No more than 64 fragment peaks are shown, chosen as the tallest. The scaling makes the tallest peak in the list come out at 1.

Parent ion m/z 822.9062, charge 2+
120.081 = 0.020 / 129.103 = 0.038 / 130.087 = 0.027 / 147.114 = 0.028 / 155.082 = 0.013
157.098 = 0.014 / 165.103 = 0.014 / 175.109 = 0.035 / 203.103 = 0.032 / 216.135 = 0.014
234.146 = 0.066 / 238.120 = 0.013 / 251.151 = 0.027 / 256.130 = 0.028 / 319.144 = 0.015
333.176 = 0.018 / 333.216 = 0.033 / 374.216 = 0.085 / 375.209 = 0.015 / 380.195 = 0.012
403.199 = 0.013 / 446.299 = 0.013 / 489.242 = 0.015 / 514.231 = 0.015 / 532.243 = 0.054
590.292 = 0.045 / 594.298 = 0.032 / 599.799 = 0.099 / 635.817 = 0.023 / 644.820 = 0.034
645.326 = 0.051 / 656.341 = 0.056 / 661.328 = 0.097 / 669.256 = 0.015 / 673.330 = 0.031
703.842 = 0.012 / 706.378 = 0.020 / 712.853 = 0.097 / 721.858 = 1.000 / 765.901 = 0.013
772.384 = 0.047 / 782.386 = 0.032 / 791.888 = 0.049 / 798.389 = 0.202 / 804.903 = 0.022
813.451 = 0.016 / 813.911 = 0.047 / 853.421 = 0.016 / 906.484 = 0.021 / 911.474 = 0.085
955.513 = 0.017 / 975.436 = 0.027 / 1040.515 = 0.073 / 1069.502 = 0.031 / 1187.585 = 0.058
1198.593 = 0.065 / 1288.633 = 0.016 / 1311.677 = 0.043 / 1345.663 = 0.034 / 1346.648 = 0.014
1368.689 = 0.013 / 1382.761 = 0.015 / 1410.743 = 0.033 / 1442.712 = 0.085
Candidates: {"TTPGTFEIHATDGAAR": "99%"}
Elemental formula: C70H109N21O25; Bond coverage: 12 of 15; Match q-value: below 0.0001; Residues whose order the peaks leave open: G13-R16
Fragment matches: 374.216 is y4+ | 489.242 is y5+ +D | 590.292 is y6+ +T | 661.328 is y7+ +A | 798.389 is y8+ +H | 911.474 is y9+ +I | 1040.515 is y10+ +E | 1187.585 is y11+ +F | 594.298 is y11++ | 1288.633 is y12+ +T | 644.820 is y12++ | 1345.663 is y13+ +G | 673.330 is y13++ | 1442.712 is y14+ +P | 721.858 is y14++ | 772.384 is y15++ +T | 203.103 is b2+ +TT | 635.817 is y12-H2O++ | 712.853 is y14-H2O++ | 175.109 is a2+ | 155.082 is int PG | 238.120 is int TPG-H2O | 256.130 is int TPG | 403.199 is int PGTF | 532.243 is int PGTFE | 645.326 is int PGTFEI | 120.081 is F immonium
Another precursor seems to contribute: LHEALRADYEIVSK [z=2] - 147.114 is y1+ | 234.146 is y2+ | 251.151 is b2+ | 333.216 is y3+ | 380.195 is b3+ | 446.299 is y4+ | 906.484 is b8+ | 1198.593 is b10+ | 1311.677 is b11+ | 1410.743 is b12+

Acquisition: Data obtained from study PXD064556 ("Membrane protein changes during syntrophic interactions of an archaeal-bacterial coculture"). Organisms in this study: Nitratidesulfovibrio vulgaris str. Hildenborough and Methanococcus maripaludis S2. Sample conditions: material: whole cells; medium: CCMA medium, anaerobic, 37 °C; time: stationary phase. Protein cleavage by trypsin. Setup: Orbitrap Exploris 480, HCD.